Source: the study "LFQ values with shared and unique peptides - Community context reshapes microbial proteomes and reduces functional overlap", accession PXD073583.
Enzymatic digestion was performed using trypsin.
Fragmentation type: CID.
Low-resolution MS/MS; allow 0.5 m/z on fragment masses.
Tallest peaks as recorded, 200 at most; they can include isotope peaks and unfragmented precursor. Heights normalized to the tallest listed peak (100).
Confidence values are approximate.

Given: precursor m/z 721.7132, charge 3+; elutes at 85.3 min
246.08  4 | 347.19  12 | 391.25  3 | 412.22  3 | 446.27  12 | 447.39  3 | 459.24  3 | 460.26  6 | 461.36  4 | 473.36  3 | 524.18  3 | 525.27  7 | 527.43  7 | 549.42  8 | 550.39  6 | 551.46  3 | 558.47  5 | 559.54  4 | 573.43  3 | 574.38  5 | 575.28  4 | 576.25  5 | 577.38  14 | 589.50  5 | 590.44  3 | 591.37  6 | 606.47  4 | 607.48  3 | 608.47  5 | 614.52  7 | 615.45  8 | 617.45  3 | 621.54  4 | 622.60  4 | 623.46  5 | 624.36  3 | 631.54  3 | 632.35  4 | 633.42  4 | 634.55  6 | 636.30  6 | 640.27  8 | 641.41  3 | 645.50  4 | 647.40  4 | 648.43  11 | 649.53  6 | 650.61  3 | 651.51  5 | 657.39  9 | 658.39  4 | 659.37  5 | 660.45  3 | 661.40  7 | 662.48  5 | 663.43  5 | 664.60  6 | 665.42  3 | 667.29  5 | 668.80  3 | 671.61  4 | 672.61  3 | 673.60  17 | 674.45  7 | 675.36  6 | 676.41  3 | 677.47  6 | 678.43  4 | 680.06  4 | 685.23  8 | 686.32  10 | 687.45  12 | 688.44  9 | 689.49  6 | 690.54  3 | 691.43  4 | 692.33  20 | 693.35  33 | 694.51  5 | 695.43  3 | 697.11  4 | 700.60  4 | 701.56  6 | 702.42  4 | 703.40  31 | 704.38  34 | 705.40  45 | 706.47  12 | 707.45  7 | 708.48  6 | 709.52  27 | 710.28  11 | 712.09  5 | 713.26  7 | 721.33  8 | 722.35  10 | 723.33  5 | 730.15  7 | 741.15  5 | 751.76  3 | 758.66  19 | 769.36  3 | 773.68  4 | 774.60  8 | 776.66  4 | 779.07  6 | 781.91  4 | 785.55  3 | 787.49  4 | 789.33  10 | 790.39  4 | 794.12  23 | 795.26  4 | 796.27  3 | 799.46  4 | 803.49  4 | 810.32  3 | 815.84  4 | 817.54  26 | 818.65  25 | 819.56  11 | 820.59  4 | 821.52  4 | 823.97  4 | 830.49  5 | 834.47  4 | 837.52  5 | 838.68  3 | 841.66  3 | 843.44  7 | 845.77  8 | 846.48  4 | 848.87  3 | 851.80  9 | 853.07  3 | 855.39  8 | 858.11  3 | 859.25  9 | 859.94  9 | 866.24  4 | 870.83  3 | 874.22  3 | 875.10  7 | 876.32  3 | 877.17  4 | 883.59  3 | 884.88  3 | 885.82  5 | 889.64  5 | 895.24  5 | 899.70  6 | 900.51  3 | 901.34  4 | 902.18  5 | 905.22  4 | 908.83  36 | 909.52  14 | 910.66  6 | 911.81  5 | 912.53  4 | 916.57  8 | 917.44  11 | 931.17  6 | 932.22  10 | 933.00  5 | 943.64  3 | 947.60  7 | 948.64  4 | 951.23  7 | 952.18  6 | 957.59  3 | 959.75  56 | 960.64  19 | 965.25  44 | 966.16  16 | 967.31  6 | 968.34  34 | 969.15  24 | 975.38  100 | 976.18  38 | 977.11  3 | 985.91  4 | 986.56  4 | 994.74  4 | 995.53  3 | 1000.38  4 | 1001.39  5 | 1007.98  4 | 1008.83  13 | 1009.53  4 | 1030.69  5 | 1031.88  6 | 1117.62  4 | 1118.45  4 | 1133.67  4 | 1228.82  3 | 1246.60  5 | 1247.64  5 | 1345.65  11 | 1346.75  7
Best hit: INALLDENSFVEIGAMVTAR
How sure: very likely, 90%
Modifications: none
Share of listed intensity explained: 22%
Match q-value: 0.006
Precursor neutral mass: 2162.118 Da
Residues the ladder does not order: I1-N2, A3-L4, L5-D6, N8-F10, A19-R20
Fragment annotation: y3 = 347.19, b4 = 412.22, y4 = 446.27, y4 isotope = 447.39, y5 = 577.38, b6 = 640.27, b6 isotope = 641.41, y6 = 648.43, y6 isotope = 649.53, b12++ = 673.60, y7-H2O = 687.45, y7 = 705.40, y7 isotope = 706.47, b14++ = 758.66, b7 = 769.36, b15++ = 794.12, b17++ = 908.83, y9 = 947.60, y9 isotope = 948.64, b18++ = 959.75, y18++ = 968.34, b10 = 1117.62, b12 = 1345.65, b12 isotope = 1346.75